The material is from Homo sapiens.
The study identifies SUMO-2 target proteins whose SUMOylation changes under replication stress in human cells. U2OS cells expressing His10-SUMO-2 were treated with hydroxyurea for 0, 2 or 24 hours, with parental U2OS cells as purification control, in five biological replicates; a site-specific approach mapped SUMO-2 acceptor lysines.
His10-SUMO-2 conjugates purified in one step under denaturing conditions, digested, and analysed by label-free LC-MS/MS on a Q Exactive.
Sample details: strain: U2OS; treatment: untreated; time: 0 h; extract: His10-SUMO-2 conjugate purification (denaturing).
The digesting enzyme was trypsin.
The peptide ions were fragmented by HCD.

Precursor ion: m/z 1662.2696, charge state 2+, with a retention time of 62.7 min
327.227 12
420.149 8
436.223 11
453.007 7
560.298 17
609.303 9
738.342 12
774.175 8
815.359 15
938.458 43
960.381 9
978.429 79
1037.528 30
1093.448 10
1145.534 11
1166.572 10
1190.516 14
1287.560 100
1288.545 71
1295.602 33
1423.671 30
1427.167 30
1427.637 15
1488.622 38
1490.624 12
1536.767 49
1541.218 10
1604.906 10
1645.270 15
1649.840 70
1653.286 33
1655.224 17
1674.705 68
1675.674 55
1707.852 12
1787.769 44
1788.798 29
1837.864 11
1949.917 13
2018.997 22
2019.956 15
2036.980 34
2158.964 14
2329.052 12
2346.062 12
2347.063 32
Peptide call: KDIDHETVVEEQIIGENSPPDYSEYMTGK - 0.99
Formula: C143H219N35O54S
Precursor error: +1.8 ppm
Explained intensity: 66%
Protein: Transcriptional repressor protein YY1 (YY1, P25490)
Order not fixed by the main ion series: K1-H5, T7-V8, G15-E16, S23-Y25, M26-K29
Marked peaks: 1287.56 [y11], 978.43 [y8], 1649.84 [b14], 1674.71 [y15], 1536.77 [b13], 1787.77 [y16], 938.46 [b8], 1488.62 [y13], 2036.98 [b18], 1295.60 [b11], 1653.29 [parent-H2O²⁺], 1423.67 [b12], 1037.53 [b9], 2019.00 [b18-H2O], 2019.96 [b18-NH3], 815.36 [y7], 1190.52 [y10], 1949.92 [b17], 738.34 [b6], 2329.05 [b21-NH3], 436.22 [y4], 1166.57 [b10], 1093.45 [y9], 609.30 [b5]